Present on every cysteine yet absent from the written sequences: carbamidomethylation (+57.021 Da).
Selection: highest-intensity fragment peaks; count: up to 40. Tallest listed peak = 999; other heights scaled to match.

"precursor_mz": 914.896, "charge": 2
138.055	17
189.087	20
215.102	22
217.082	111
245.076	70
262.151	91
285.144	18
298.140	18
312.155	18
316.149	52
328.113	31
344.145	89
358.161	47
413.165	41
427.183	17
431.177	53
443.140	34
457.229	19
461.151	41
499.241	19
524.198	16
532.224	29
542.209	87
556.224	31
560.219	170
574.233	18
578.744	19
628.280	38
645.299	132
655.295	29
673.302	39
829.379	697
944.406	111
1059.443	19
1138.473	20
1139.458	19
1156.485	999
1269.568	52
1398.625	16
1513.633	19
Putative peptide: SEVDEIPDDPSPGNDSR [99%]
Bond coverage: 10 of 16; Protein: Uncharacterized protein (SMACR_07969, A0A8S8ZSK1); Species: Sordaria macrospora; Residues whose order the peaks leave open: S1-E2, P10-S11, P12-D15, S16-R17
Peak annotations:
262.151  y2+
645.299  y6+
829.379  y8+
944.406  y9+
1059.443  y10+
1156.485  y11+
578.744  y11++
1269.568  y12+
1513.633  y14+
217.082  b2+
316.149  b3+
431.177  b4+
560.219  b5+
673.302  b6+
1138.473  y11-H2O+
1139.458  y11-NH3+
298.140  b3-H2O+
413.165  b4-H2O+
542.209  b5-H2O+
655.295  b6-H2O+
189.087  a2+
532.224  a5+
215.102  int(VD)
245.076  int(DE)
328.113  int(PDD)
344.145  int(EVD)
358.161  int(DEI)
457.229  int(VDEI)

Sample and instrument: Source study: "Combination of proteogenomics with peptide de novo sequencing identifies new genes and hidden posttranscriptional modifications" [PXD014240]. The sample was taken from Sordaria macrospora. Conditions of this sample: strain: R19027 (wild type); genotype: wild type; genome: PRJNA391581; material: mycelium; time: 7 days; medium: BMM liquid medium; method: trypsin digestion, pH 8. Enzymatic digestion was performed using trypsin.